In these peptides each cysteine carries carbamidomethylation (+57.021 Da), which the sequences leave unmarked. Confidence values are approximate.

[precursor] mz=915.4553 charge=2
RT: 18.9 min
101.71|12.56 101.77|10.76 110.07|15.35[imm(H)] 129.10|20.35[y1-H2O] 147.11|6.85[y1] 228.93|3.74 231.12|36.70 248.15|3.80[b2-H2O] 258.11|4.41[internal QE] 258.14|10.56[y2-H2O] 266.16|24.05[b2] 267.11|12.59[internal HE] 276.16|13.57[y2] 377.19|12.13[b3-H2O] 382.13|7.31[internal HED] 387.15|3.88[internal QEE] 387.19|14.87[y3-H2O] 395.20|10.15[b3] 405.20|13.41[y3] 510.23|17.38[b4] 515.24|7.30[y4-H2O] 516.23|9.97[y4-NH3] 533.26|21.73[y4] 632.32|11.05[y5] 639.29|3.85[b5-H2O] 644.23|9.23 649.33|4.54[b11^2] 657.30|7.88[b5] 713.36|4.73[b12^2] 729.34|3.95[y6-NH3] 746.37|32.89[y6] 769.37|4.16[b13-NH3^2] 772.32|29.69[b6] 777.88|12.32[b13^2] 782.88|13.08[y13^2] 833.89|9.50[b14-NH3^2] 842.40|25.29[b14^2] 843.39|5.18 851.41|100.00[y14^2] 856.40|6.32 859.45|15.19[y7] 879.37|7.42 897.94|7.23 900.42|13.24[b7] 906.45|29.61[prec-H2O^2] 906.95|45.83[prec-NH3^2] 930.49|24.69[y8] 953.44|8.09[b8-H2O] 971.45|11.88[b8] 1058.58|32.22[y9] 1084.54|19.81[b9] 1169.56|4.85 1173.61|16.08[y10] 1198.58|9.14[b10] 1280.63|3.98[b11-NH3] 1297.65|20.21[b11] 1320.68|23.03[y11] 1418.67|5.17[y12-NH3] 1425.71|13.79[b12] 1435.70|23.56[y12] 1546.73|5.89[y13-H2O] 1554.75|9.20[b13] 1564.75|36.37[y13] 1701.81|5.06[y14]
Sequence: KHEDFDKAINVQEEK
How sure: 99%
Mods: none; Chemical formula: C79H124N22O28; Monoisotopic mass: 1828.8955 Da; Precursor mass error: +0.3 ppm; Intensity explained: 89%; Cleavages seen: 14 of 14; From protein: Spectrin alpha chain, non-erythrocytic 1 (SPTAN1, Q13813); Position in protein: 1486-1500; Protein's organism: Homo sapiens; Neutral mass: 1828.896 Da; Residues whose order the peaks leave open: none

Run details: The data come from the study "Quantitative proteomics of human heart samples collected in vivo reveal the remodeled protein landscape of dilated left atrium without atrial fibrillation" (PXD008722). The origin of the sample is Homo sapiens. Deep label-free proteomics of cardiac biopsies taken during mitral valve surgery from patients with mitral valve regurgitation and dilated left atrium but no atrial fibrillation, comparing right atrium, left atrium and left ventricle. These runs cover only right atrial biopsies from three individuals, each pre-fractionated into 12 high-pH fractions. Recorded for this sample: material: right atrium biopsy; clinical group: mitral valve regurgitation; fraction: 3. Proteolytic enzyme: trypsin. Fragmentation was carried out by HCD, with Q Exactive as the instrument.